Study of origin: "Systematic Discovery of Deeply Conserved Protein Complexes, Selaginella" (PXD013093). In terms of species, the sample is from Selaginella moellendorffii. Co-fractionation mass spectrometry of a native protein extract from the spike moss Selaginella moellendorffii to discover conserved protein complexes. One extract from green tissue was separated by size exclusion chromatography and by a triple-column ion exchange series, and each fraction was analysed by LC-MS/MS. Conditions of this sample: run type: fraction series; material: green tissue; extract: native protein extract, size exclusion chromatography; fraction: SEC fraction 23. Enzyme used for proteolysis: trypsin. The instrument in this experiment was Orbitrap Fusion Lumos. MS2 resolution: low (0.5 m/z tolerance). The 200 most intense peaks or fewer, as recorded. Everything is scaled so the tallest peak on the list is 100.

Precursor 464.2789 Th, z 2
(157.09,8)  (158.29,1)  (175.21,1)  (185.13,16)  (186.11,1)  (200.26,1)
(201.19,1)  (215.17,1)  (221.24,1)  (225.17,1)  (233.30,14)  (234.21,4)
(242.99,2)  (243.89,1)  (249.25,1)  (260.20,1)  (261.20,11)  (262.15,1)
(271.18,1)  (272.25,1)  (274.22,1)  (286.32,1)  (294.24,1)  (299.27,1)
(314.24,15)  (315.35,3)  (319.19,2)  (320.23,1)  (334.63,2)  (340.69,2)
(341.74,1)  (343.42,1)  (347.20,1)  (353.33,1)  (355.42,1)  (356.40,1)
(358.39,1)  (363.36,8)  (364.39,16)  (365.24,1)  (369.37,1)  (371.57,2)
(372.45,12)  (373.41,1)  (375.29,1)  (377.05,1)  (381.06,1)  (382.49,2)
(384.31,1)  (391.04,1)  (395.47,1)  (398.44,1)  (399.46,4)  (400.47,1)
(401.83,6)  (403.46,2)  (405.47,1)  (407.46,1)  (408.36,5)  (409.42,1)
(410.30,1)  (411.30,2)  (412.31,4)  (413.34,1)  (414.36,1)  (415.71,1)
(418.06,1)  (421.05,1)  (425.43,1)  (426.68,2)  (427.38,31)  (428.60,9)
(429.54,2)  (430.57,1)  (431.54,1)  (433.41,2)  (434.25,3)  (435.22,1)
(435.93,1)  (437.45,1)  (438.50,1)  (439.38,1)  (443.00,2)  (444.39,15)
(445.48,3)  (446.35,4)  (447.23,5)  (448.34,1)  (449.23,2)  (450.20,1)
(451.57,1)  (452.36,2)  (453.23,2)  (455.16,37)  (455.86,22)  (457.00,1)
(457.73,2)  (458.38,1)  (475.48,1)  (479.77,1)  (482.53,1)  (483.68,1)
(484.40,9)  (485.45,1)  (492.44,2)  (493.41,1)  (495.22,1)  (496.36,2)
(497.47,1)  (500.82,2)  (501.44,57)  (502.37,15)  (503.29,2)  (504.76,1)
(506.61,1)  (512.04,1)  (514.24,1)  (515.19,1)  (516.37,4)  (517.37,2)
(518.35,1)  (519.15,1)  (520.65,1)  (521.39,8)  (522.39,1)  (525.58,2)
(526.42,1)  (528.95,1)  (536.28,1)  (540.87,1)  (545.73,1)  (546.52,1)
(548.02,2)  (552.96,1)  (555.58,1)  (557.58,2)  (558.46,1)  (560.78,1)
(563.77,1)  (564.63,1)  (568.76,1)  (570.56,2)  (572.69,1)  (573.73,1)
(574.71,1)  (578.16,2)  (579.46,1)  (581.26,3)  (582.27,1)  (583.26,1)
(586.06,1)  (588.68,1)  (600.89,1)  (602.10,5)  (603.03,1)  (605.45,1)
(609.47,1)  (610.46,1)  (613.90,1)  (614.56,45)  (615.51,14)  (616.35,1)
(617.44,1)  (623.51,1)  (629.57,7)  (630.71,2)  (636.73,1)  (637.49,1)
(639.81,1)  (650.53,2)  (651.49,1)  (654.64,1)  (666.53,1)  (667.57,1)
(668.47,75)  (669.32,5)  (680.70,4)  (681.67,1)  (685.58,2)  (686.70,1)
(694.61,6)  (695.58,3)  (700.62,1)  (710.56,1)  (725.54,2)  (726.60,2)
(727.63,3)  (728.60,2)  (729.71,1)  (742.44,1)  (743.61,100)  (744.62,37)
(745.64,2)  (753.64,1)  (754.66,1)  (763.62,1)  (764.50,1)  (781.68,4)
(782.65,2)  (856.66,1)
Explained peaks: y_2 at 234.21 | y_4 at 444.39 | y_5 at 501.44 | y_6 at 614.56 | y_7 at 743.61 | y_7^2+ at 372.45 | b_2 at 185.13 | b_3 at 314.24 | b_4 at 427.38 | b_5 at 484.40 | b_7 at 694.61 | b_8 at 781.68 | y_7-H2O at 725.54 | y_7-H2O^2+ at 363.36 | precursor-H2O^2+ at 455.16 | y_4 isotope at 445.48 | b_5 isotope at 485.45 | y_5 isotope at 502.37 | y_6 isotope at 615.51 | b_7 isotope at 695.58 | y_7 isotope at 744.62 | b_8 isotope at 782.65
Ranking:
1. ALELGPISK - 99%
Modifications: none; Chemical formula: C42H74N10O13; Calculated monoisotopic mass: 926.5437 Da; Matched intensity: 53%; Bond coverage: 6 of 8; Measured neutral mass: 926.543 Da; Order not shown by the fragments: A1-L2, P6-I7